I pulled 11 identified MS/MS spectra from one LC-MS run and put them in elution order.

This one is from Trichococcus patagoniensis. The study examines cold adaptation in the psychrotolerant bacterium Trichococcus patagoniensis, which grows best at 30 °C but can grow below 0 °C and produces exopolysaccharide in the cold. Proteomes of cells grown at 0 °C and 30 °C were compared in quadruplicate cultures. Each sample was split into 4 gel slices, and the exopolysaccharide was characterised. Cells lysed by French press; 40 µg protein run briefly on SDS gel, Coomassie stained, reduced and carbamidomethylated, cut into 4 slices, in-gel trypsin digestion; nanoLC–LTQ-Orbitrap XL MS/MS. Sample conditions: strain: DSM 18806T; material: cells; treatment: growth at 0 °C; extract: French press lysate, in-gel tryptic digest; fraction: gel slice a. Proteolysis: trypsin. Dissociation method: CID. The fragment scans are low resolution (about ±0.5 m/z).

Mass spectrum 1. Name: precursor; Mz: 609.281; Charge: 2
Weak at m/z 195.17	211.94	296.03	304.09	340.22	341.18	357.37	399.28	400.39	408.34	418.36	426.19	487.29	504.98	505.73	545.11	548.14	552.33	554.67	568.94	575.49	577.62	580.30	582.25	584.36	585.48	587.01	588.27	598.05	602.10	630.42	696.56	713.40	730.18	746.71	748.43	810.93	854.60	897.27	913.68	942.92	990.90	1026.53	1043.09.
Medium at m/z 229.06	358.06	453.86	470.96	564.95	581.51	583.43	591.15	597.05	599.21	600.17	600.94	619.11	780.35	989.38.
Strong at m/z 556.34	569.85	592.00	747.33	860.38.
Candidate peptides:
* NNELQNSNER | 99%
Theoretical neutral mass: 1216.5432 Da
Explained intensity: 34%
Backbone bonds with an ion: 6 of 9
Precursor neutral mass: 1216.547 Da
Order taken from the database: N6-N8, E9-R10
What each peak is: 304.09: y2 | 619.11: y5 | 747.33: y6 | 860.38: y7 | 989.38: y8 | 552.33: y9(2+) | 229.06: b2 | 358.06: b3 | 470.96: b4 | 599.21: b5 | 730.18: y6-NH3 | 211.94: b2-NH3 | 341.18: b3-NH3 | 582.25: b5-NH3 | 897.27: b8-NH3 | 600.17: precursor-H2O(2+) | 748.43: y6+i

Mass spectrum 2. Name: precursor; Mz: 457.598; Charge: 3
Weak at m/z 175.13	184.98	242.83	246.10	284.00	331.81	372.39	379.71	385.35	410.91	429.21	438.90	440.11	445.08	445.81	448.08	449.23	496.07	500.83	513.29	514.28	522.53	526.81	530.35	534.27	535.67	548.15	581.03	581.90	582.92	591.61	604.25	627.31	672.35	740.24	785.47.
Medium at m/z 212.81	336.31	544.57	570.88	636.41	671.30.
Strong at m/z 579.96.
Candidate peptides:
* VLASGSSRVPAAQK | 99%
Theoretical neutral mass: 1369.7678 Da
Explained intensity: 63%
Backbone bonds with an ion: 7 of 13
Precursor neutral mass: 1369.772 Da
Order taken from the database: G5-S7, P10-K14
What each peak is: 514.28: y5 | 385.35: y7(2+) | 500.83: y10(2+) | 544.57: y11(2+) | 579.96: y12(2+) | 636.41: y13(2+) | 212.81: b2 | 379.71: b8(2+)

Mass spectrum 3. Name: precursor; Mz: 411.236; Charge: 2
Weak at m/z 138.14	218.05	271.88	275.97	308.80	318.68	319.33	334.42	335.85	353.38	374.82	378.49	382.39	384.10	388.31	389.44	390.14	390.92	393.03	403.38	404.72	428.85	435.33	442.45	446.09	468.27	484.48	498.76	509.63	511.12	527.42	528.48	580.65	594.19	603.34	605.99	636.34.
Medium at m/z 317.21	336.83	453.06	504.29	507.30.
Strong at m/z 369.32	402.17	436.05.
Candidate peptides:
* QGPAVPPR | 95%
Theoretical neutral mass: 820.4555 Da
Explained intensity: 68%
Backbone bonds with an ion: 3 of 7
Precursor neutral mass: 820.457 Da
Order taken from the database: Q1-G2, P3-A4, P6-R8
What each peak is: 369.32: y3 | 468.27: y4 | 636.34: y6 | 318.68: y6(2+) | 453.06: b5 | 435.33: b5-H2O | 436.05: b5-NH3 | 402.17: precursor-H2O(2+)

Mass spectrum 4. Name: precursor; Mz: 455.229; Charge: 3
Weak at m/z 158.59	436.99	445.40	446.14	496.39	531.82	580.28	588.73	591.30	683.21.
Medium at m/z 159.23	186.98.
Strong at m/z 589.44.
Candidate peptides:
* SVDAERETESLK | 90%
Theoretical neutral mass: 1362.6627 Da
Explained intensity: 86%
Backbone bonds with an ion: 2 of 11
Precursor neutral mass: 1362.665 Da
Order taken from the database: S1-V2, A4-K12
What each peak is: 531.82: y9(2+) | 589.44: y10(2+) | 186.98: b2 | 159.23: a2

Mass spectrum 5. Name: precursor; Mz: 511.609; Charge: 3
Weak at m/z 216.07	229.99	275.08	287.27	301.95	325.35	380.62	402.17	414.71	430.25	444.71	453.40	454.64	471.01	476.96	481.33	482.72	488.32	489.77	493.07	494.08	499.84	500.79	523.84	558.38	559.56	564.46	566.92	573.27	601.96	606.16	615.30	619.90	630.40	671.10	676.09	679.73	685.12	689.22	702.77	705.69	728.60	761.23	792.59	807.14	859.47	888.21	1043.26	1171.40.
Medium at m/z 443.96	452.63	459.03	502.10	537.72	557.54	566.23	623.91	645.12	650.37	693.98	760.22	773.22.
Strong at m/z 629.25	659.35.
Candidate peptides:
* SKADQDKMGIALQK | 99%
Theoretical neutral mass: 1531.8028 Da
Explained intensity: 72%
Backbone bonds with an ion: 9 of 13
Precursor neutral mass: 1531.805 Da
Order taken from the database: S1-K2, Q5-D6, G9-I10, L12-Q13
What each peak is: 459.03: y4 | 629.25: y6 | 760.22: y7 | 380.62: y7(2+) | 888.21: y8 | 566.23: y10(2+) | 623.91: y11(2+) | 659.35: y12(2+) | 216.07: b2 | 402.17: b4 | 645.12: b6 | 773.22: b7 | 452.63: b8(2+) | 537.72: b10(2+) | 573.27: b11(2+) | 693.98: b13(2+) | 650.37: y12-H2O(2+) | 557.54: y10-H2O(2+) or y10-NH3(2+) | 630.40: y6+i | 761.23: y7+i

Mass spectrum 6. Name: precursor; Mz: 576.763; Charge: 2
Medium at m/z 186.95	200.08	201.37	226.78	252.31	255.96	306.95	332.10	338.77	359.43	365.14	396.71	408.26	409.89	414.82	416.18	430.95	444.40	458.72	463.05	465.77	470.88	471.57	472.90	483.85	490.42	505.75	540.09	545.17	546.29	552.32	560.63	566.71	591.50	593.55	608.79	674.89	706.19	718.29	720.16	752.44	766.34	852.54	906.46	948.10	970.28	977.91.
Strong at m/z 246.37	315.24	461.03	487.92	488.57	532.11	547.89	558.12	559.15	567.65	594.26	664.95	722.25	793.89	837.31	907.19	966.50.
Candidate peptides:
* ADEDYAEIAR | 99%
Theoretical neutral mass: 1151.5095 Da
Explained intensity: 38%
Backbone bonds with an ion: 7 of 9
Precursor neutral mass: 1151.511 Da
Order taken from the database: A1-D2, A9-R10
What each peak is: 487.92: y4 | 559.15: y5 | 722.25: y6 | 837.31: y7 | 966.50: y8 | 483.85: y8(2+) | 186.95: b2 | 430.95: b4 | 594.26: b5 | 664.95: b6 | 793.89: b7 | 907.19: b8 | 567.65: precursor-H2O(2+)

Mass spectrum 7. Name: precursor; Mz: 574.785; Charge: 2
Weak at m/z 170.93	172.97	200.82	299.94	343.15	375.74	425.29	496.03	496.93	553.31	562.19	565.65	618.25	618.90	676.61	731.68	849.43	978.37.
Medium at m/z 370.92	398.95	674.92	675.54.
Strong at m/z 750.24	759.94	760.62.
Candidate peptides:
* VAEVPFESDR | 90%
Theoretical neutral mass: 1147.5510 Da
Explained intensity: 25%
Backbone bonds with an ion: 4 of 9
Precursor neutral mass: 1147.555 Da
Order taken from the database: V1-A2, F6-R10
What each peak is: 750.24: y6 | 849.43: y7 | 978.37: y8 | 170.93: b2 | 299.94: b3 | 398.95: b4 | 496.03: b5 | 370.92: a4

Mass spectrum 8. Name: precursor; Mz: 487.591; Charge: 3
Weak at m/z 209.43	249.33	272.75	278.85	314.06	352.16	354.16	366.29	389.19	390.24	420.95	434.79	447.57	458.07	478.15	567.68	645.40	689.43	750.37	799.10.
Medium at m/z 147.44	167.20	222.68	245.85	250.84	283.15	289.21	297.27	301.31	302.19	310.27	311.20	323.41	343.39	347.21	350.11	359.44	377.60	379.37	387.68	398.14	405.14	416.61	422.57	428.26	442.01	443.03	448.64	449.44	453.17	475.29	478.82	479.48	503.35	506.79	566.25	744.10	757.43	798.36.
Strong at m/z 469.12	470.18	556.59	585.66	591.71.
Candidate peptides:
* YDAVPVGHYGLAAK | 98%
Theoretical neutral mass: 1459.7460 Da
Explained intensity: 12%
Backbone bonds with an ion: 4 of 13
Precursor neutral mass: 1459.751 Da
Order taken from the database: Y1-A3, P5-V6, G7-A13
What each peak is: 147.44: y1 | 506.79: y10(2+) | 556.59: y11(2+) | 350.11: b3 | 449.44: b4 | 645.40: b6

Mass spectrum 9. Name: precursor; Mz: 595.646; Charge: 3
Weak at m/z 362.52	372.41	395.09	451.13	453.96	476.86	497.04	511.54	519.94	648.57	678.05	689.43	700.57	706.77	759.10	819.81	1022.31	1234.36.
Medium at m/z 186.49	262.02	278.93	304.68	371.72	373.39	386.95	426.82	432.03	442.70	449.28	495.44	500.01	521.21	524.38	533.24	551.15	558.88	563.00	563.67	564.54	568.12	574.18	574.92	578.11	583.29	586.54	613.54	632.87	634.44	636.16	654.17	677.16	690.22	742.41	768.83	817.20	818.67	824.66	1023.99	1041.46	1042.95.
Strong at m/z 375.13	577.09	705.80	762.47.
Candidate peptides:
* M(+15.99)NIGQVLELHLGM(+15.99)AAR | 99%
Theoretical neutral mass: 1783.9073 Da
Explained intensity: 37%
Backbone bonds with an ion: 8 of 15
Precursor neutral mass: 1783.916 Da
Order taken from the database: M1-N2, L7-E8, L9-H10, G12-R16
What each peak is: 521.21: y5 | 634.44: y6 | 442.70: y8(2+) | 563.67: y10(2+) | 613.54: y11(2+) | 677.16: y12(2+) | 705.80: y13(2+) | 762.47: y14(2+) | 262.02: b2 | 375.13: b3 | 632.87: b11(2+)

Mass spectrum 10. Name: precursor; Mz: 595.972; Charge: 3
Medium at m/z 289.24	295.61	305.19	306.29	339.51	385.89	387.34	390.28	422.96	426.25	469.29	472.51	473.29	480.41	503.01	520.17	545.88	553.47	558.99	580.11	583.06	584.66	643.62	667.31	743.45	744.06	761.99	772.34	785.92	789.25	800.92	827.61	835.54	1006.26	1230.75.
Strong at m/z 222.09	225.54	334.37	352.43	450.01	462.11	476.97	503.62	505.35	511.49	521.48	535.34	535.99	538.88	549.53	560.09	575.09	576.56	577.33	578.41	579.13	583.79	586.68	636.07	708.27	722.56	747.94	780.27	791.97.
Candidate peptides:
* TTFIDTTPELFEFPK | 90%
Theoretical neutral mass: 1784.8873 Da
Explained intensity: 19%
Backbone bonds with an ion: 2 of 14
Precursor neutral mass: 1784.894 Da
Order taken from the database: T1-L10, E12-K15
What each peak is: 520.17: y4 | 667.31: y5 | 334.37: y5(2+) | 503.62: b9(2+) or y8(2+) | 560.09: b10(2+) or b5-H2O | 780.27: y6 or b7 | 1006.26: b9 or y8

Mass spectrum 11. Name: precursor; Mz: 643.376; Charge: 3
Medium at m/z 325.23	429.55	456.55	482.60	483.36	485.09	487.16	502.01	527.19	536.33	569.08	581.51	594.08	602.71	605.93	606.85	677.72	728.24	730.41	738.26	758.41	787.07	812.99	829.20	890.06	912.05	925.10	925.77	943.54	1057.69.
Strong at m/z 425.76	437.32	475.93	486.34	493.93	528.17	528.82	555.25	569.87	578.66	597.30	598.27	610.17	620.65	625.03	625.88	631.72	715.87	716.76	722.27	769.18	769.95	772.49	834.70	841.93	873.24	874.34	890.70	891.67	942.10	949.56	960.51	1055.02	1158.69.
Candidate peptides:
* LNNLTSDAILTGQTLLLK | 90%
Theoretical neutral mass: 1927.0990 Da
Explained intensity: 33%
Backbone bonds with an ion: 8 of 17
Precursor neutral mass: 1927.106 Da
Order taken from the database: L1-D7, G12-T14
What each peak is: 486.34: y4 | 772.49: y7 | 873.24: y8 | 437.32: y8(2+) | 493.93: y9(2+) | 758.41: b7 | 829.20: b8 | 528.17: b10(2+) | 578.66: b11(2+) | 834.70: b16(2+) | 891.67: b17(2+) | 569.87: b11-H2O(2+) | 487.16: y4+i | 874.34: y8+i